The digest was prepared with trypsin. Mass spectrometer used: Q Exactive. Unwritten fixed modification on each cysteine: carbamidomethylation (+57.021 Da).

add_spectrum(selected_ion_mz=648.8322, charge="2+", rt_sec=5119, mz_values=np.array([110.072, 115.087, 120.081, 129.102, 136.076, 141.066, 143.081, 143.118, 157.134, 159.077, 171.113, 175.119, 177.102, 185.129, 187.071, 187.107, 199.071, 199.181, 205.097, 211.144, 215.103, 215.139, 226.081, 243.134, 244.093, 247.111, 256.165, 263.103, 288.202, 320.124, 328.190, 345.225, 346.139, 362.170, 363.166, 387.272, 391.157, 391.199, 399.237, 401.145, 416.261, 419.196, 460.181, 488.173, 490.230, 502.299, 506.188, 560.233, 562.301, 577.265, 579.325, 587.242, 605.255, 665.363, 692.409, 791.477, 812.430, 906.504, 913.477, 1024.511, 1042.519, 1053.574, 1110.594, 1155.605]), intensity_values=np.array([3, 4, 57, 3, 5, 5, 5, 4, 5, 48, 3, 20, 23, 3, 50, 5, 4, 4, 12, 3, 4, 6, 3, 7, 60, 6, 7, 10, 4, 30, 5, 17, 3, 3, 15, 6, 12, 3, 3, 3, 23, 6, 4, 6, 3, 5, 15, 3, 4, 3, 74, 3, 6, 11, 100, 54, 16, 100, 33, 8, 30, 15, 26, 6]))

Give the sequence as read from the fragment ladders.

Given a precursor m/z of 648.8322 and a charge of 2+, the neutral mass equals 1295.650 Da.

Starting from water plus a proton (19.018), the y series reads from the C-terminus:
y1 175.119: +156.101 = R
y2 288.202: +113.083 = L/I
y3 345.225: +57.023 = G
y4 416.261: +71.036 = A
y5 579.325: +163.064 = Y
y6 692.409: +113.084 = L/I
y7 791.477: +99.068 = V
y8 906.504: +115.027 = D
y9 1053.574: +147.070 = F
y10 1110.594: +57.020 = G
From the final y ion to the whole peptide (MH+): 186.06 = a mass that would fit W, or A + D, or E + G

b series, reading in from the N-terminus, initial value a proton (1.007):
b(n) 187.071: +186.064 = a mass that would fit W, or A + D, or E + G
b(n) 244.093: +57.022 = G
b(n) 391.157: +147.064 = F
b(n) 506.188: +115.031 = D
b(n) 605.255: +99.067 = V

These steps get as far as [186.064 Da]GFDVLYAGLR, leaving the gaps open. L = Leu or Ile.

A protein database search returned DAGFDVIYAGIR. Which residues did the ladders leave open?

Gap 186.064 -> DA (186.064)
The peptide's calculated mass is 1295.651 Da.

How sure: very strong
Peak identities: immonium F = 120.081, immonium Y = 136.076, internal-GI-CO = 143.118, a_2 = 159.077, internal-GI = 171.113, y_1 = 175.119, internal-GF-CO = 177.102, b_2 = 187.071, internal-DV-CO = 187.107, internal-GF = 205.097, internal-DV = 215.103, b_3-H2O = 226.081, b_3 = 244.093, internal-FD = 263.103, y_2 = 288.202, internal-GFD = 320.124, y_3 = 345.225, internal-FDV = 362.170, a_4 = 363.166, b_4 = 391.157, y_4-NH3 = 399.237, y_4 = 416.261, internal-GFDV = 419.196, b_5-H2O = 488.173, b_5 = 506.188, y_5-NH3 = 562.301, a_6 = 577.265, y_5 = 579.325, b_6-H2O = 587.242, b_6 = 605.255, y_6 = 692.409, y_7 = 791.477, y_8 = 906.504, y_9 = 1053.574, y_10 = 1110.594
Looks chimeric with: AAIETFYDVIR (2+, m/z 649.34): b_2 = 143.081, b_3 = 256.165, y_3 = 387.272, y_4 = 502.299, y_5 = 665.363, y_6 = 812.430, y_7 = 913.477, y_8 = 1042.519, y_9 = 1155.605